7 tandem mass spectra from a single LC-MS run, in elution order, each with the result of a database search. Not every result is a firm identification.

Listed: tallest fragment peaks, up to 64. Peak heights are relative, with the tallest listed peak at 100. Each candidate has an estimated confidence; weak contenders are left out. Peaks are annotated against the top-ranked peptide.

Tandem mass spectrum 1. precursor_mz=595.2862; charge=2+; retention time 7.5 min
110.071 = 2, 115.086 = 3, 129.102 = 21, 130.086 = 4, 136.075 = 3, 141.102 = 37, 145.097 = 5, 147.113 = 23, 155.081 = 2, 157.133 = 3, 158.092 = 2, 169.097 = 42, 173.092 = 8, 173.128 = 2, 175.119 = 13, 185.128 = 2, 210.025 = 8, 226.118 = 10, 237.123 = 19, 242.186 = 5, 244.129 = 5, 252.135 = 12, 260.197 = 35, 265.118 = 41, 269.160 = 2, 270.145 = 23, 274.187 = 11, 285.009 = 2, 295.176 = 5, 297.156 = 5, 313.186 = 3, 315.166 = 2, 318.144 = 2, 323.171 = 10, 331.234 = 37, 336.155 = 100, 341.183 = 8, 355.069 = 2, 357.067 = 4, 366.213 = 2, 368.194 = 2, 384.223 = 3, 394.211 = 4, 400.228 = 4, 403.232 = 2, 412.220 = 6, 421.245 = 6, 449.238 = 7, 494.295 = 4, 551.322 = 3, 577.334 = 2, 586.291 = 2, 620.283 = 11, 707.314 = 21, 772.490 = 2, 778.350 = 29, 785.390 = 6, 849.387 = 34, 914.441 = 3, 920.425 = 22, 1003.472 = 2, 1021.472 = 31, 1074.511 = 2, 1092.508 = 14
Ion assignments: 175.119 y1; 274.187 y2; 403.232 y3; 620.283 y5; 707.314 y6; 778.350 y7; 849.387 y8; 920.425 y9; 1021.472 y10; 1092.508 y11; 169.097 b2; 270.145 b3; 341.183 b4; 412.220 b5; 158.092 y1-NH3; 1003.472 y10-H2O; 252.135 b3-H2O; 323.171 b4-H2O; 394.211 b5-H2O; 141.102 a2; 313.186 a4; 384.223 a5; 145.097 int(AT-CO); 155.081 int(AT-H2O); 173.092 int(AT); 226.118 int(ATA-H2O); 244.129 int(ATA); 315.166 int(ATAA)
Candidates:
  PATAAASGC(+57.02)EVR [0.99]
PTMs: carbamidomethylation on C9
Molecular formula: C47H80N16O18S
Share of listed intensity explained: 50%
Cleavages seen: 10 of 11
Protein match: Uncharacterized protein (CHLRE_03g212305v5, A0A2K3DZW8)

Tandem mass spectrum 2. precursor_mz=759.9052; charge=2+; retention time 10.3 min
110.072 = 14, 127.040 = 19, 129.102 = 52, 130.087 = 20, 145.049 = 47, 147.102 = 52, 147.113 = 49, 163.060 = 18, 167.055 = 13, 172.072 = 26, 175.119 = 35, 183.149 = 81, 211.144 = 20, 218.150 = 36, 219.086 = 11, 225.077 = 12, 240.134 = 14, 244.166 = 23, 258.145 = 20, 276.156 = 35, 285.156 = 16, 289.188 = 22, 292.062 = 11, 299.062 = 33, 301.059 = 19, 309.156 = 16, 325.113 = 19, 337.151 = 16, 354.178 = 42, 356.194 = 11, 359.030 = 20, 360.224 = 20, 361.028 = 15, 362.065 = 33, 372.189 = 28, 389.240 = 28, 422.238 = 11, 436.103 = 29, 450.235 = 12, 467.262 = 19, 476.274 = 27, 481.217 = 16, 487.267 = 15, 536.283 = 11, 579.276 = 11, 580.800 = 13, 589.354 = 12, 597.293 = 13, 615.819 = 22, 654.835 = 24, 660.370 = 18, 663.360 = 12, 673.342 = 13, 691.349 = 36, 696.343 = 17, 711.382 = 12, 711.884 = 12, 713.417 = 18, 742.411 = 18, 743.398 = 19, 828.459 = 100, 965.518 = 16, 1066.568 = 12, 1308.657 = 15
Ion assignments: 147.113 y1; 218.150 y2; 289.188 y3; 360.224 y4; 660.370 y8; 828.459 y10; 965.518 y11; 1066.568 y12; 1308.657 y16; 654.835 y16 2+; 711.382 y17 2+; 211.144 b2; 691.349 b8; 615.819 b15 2+; 129.102 y1-H2O; 130.087 y1-NH3; 536.283 b7-H2O; 673.342 b8-H2O; 183.149 a2; 663.360 a8; 172.072 int(GGG); 285.156 int(IGGG); 110.072 imm. H; 711.884 y17 2+ isotope
Candidates:
  PIGGGATHPAGSGVAAAK [0.99]
PTMs: none
Molecular formula: C65H107N21O21
Share of listed intensity explained: 44%
Cleavages seen: 10 of 17
Protein match: Uncharacterized protein (CHLRE_11g477100v5, A0A2K3D8F0)

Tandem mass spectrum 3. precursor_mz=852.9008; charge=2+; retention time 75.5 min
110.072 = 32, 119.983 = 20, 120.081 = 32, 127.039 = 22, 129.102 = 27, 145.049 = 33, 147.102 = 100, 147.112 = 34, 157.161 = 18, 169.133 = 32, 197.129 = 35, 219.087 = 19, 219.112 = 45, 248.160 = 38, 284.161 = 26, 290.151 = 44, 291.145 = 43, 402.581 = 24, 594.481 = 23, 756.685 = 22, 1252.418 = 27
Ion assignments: 147.112 y1; 248.160 y2; 219.112 b2; 290.151 b3; 129.102 y1-H2O; 120.081 imm. F
Candidates:
  AFAMFDKDGSGTIDTK isolated at M+1 [0.80]

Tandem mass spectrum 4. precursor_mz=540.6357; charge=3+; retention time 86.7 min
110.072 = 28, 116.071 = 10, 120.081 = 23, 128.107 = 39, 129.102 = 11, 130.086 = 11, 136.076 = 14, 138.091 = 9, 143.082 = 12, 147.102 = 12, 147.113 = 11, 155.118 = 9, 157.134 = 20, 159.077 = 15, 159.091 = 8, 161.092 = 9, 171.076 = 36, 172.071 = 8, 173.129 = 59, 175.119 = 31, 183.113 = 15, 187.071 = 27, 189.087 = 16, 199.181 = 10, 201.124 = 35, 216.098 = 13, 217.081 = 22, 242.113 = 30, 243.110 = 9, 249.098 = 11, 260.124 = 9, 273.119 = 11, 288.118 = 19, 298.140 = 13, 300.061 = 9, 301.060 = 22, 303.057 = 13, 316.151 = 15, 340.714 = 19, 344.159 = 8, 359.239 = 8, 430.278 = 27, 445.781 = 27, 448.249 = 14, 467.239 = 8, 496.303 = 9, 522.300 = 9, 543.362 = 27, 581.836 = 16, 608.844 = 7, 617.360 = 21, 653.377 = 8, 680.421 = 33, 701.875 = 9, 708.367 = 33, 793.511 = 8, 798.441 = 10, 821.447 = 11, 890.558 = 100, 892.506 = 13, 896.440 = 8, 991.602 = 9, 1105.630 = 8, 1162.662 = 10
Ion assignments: 175.119 y1; 359.239 y3; 430.278 y4; 543.362 y5; 680.421 y6; 340.714 y6 2+; 793.511 y7; 890.558 y8; 445.781 y8 2+; 991.602 y9; 496.303 y9 2+; 1105.630 y10; 1162.662 y11; 581.836 y11 2+; 617.360 y12 2+; 201.124 b2; 316.151 b3; 608.844 y12-NH3 2+; 701.875 y14-NH3 2+; 183.113 b2-H2O; 298.140 b3-H2O; 173.129 a2; 143.082 int(AA); 159.077 int(DA-CO); 172.071 int(GN); 187.071 int(DA); 189.087 int(TD-CO); 216.098 int(NT); 217.081 int(TD); 243.110 int(AGN); 273.119 int(GNT); 288.118 int(TDA); 344.159 int(AGNT); 110.072 imm. H
Candidates:
  VTDAAGNTPLHLAALR [0.99]
PTMs: none
Molecular formula: C70H118N22O22
Share of listed intensity explained: 61%
Cleavages seen: 13 of 15
Protein match: Flagellar associated protein (CHLRE_14g614850v5, A0A2K3CXH6)

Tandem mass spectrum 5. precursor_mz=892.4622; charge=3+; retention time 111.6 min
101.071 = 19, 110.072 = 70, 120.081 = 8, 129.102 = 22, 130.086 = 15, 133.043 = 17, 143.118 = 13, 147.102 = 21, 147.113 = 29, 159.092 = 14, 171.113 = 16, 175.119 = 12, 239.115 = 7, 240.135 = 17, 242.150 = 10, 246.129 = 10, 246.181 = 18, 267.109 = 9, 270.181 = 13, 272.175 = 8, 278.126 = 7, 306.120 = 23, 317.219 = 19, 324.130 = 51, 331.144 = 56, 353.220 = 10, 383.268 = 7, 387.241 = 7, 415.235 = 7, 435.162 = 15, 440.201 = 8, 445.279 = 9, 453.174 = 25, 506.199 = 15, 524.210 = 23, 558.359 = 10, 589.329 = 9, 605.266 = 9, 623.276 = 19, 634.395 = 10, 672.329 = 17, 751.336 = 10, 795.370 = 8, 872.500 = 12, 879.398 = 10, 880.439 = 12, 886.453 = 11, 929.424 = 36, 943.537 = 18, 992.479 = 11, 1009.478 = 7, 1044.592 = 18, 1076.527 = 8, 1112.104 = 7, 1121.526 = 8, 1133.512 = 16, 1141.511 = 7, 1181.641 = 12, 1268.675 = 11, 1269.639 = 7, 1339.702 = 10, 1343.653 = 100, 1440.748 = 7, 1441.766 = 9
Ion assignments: 147.113 y1; 246.181 y2; 317.219 y3; 445.279 y4; 558.359 y5; 872.500 y7; 943.537 y8; 1044.592 y9; 1181.641 y10; 1268.675 y11; 1339.702 y12; 1440.748 y13; 324.130 b3; 453.174 b4; 524.210 b5; 623.276 b6; 751.336 b7; 879.398 b8; 440.201 b8 2+; 992.479 b9; 1121.526 b10; 129.102 y1-H2O; 130.086 y1-NH3; 306.120 b3-H2O; 435.162 b4-H2O; 506.199 b5-H2O; 605.266 b6-H2O; 886.453 parent-NH3 3+; 143.118 int(AV-CO); 171.113 int(AV); 239.115 int(HT); 242.150 int(QL); 267.109 int(HE); 101.071 imm. Q; 110.072 imm. H; 159.092 imm. W
Candidates:
  EGHEAVQQLELTASHTAWQLQAVK isolated at M+1 [0.99]
PTMs: none
Molecular formula: C117H184N34O38
Share of listed intensity explained: 57%
Cleavages seen: 20 of 23
Protein match: Uncharacterized protein (CHLRE_03g212305v5, A0A2K3DZW8)

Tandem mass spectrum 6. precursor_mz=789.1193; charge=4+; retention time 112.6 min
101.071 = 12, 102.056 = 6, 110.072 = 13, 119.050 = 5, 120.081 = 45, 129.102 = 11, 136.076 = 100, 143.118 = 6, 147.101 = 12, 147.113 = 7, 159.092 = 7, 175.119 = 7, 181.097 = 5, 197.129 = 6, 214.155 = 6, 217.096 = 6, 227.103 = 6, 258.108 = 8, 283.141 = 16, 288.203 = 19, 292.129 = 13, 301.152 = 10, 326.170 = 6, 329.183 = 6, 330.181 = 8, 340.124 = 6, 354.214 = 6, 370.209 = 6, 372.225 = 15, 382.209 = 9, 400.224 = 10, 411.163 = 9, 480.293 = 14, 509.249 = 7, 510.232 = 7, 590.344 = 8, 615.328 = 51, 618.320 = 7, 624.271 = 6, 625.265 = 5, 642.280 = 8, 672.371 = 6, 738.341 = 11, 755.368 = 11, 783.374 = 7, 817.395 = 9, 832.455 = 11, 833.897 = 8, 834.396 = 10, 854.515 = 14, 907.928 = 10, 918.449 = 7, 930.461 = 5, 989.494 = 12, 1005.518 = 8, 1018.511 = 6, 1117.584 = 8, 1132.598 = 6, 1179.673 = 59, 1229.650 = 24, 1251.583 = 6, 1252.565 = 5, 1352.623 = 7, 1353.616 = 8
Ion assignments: 147.113 y1; 480.293 y4; 1005.518 y9; 1251.583 y11; 1352.623 y12; 783.374 y14 2+; 833.897 y15 2+; 642.280 b6; 755.368 b7; 129.102 y1-H2O; 1353.616 y23-H2O 2+; 340.124 b3-NH3; 411.163 b4-NH3; 509.249 b5-H2O; 510.232 b5-NH3; 624.271 b6-H2O; 625.265 b6-NH3; 738.341 b7-NH3; 101.071 a1; 102.056 imm. E; 110.072 imm. H; 120.081 imm. F; 136.076 imm. Y; 834.396 y15 2+ isotope
Candidates:
  QNNAVDIYQEYFTNVTMDHTSEAPHVK isolated at M+2 [0.90]
PTMs: none
Molecular formula: C137H203N37O47S
Share of listed intensity explained: 42%
Cleavages seen: 9 of 26

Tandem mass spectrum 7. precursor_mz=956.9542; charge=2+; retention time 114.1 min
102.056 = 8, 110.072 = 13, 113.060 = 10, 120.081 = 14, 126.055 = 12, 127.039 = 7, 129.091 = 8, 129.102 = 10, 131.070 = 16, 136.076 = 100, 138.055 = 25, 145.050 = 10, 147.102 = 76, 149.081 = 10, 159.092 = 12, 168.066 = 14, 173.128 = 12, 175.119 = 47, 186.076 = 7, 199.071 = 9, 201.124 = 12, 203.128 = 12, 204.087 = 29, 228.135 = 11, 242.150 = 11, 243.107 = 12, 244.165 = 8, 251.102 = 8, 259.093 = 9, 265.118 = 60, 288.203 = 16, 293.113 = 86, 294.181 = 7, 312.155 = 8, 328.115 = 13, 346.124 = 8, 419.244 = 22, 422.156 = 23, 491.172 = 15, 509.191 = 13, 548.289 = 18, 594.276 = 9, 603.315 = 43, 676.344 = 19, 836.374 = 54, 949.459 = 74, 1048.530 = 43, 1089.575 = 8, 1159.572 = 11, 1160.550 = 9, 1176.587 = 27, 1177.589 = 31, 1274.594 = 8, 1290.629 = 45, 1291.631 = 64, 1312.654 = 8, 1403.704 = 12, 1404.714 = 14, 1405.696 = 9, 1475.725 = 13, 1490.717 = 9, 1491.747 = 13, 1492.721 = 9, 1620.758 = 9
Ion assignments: 175.119 y1; 288.203 y2; 419.244 y3; 548.289 y4; 676.344 y5; 836.374 y6; 949.459 y7; 1048.530 y8; 1176.587 y9; 1290.629 y10; 1403.704 y11; 293.113 b2; 422.156 b3; 509.191 b4; 491.172 b4-H2O; 265.118 a2; 173.128 int(SL-CO); 201.124 int(SL); 228.135 int(LN); 243.107 int(NQ); 259.093 int(EE); 328.115 int(EES-H2O); 346.124 int(EES); 102.056 imm. E; 136.076 imm. Y; 1177.589 y9 isotope; 1291.631 y10 isotope; 1404.714 y11 isotope
Candidates:
  YEESLNQVLC(+57.02)QEMLR isolated at M+1 [0.90]
  YEESLN(+0.98)QVLC(+57.02)QEMLR [0.05]
PTMs: carbamidomethylation on C10
Molecular formula: C80H130N22O28S2
Share of listed intensity explained: 64%
Cleavages seen: 13 of 14
Protein match: AAA+ ATPase domain-containing protein (CHLRE_02g107050v5, A0A2K3E2P7)

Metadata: Sample organism: Chlamydomonas reinhardtii. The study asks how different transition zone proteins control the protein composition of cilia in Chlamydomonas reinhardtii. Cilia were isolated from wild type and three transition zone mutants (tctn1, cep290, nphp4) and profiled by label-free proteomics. Conditions of this sample: strain: 21gr (CC-1690, mt+); genotype: wild type; material: cilia. Digestion was done with trypsin. Instrument and fragmentation method: Q Exactive HF, HCD.